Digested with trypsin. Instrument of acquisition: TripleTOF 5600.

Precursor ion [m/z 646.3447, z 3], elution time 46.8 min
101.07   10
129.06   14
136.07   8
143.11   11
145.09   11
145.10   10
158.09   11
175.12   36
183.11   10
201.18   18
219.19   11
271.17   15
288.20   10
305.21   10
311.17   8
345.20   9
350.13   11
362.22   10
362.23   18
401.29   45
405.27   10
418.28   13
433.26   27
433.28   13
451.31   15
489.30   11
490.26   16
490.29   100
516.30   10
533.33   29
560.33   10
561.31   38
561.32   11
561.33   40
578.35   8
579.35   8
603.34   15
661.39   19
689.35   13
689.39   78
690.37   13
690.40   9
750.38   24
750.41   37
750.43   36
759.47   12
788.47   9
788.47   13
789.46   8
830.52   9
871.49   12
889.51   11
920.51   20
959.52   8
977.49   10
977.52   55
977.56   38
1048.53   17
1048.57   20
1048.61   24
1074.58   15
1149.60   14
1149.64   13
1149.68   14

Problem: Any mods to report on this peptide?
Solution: Yes. What should be reported: an iTRAQ 8-plex tag on the N-terminus.

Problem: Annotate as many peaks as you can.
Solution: 175.12 y1 +R, 288.20 y2 +L, 401.29 y3 +I, 516.30 y4 +D, 603.34 y5 +S, 750.41 y6 +F, 920.51 y8 +GI, 977.52 y9 +G, 1048.57 y10 +A, 1149.64 y11 +T, 362.23 b1 +[+304.2054]-G, 433.28 b2 +A, 490.29 b3 +G, 561.33 b4 +A, 689.39 b5 +Q, 788.47 b6 +V, 889.51 b7 +T, 1074.58 b10 +AGG, 158.09 y1-NH3, 271.17 y2-NH3, 959.52 y9-H2O, 871.49 b7-H2O, 405.27 a2, 533.33 a4, 661.39 a5, 129.06 internal AG, 350.13 internal FSD, 101.07 Q immonium, 305.21 whole tag, 690.40 b5 M+1, 789.46 b6 M+1

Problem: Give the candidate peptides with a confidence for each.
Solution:
#1 [+304.2054]-GAGAQVTAGGIFSDILR [firm]

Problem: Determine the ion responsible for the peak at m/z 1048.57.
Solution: The ion observed at m/z 1048.57 is y10. It represents the last 10 residues (AGGIFSDILR), charge 1+.

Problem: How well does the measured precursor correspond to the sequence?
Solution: Since the calculated m/z is 646.3634, the error works out to -29.0 ppm.

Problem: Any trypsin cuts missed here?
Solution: Missed sites: 0.